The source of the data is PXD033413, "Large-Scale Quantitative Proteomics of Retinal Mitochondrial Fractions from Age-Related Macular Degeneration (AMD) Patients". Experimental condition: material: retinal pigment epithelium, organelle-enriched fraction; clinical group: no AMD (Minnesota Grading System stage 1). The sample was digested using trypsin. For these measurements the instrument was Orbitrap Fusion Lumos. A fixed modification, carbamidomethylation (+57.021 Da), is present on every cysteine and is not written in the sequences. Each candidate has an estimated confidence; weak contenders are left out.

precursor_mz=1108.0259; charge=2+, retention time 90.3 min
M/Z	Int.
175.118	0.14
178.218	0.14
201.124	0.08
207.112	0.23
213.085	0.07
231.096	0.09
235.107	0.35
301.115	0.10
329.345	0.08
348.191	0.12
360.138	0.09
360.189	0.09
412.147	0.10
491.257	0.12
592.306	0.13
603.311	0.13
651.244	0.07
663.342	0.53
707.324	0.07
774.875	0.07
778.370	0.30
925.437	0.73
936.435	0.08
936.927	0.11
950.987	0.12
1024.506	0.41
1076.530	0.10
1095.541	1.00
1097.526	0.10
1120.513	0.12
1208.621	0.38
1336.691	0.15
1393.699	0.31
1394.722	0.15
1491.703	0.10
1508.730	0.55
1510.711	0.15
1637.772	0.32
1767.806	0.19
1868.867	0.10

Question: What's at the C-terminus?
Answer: R, arginine.

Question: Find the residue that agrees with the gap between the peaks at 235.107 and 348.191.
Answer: The spacing comes out at 113.084. That corresponds to leucine or isoleucine (L/I), residue mass 113.084.

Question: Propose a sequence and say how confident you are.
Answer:
  AYLTEEN[Deamidated]GQIAVFDATNTTR, very high

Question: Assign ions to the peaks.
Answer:
  175.12 y1
  207.11 a2
  213.09 TE-H2O internal
  231.10 TE internal
  235.11 b2
  301.12 N[Deamidated]GQ internal
  348.19 b3
  360.14 TEE internal
  360.19 y3-NH3
  491.26 y4
  592.31 y5
  663.34 y6
  707.32 b6
  778.37 y7
  925.44 y8
  1024.51 y9
  1095.54 y10
  1120.51 b10
  1208.62 y11
  1336.69 y12
  1393.70 y13
  1491.70 y14-NH3
  1508.73 y14
  1637.77 y15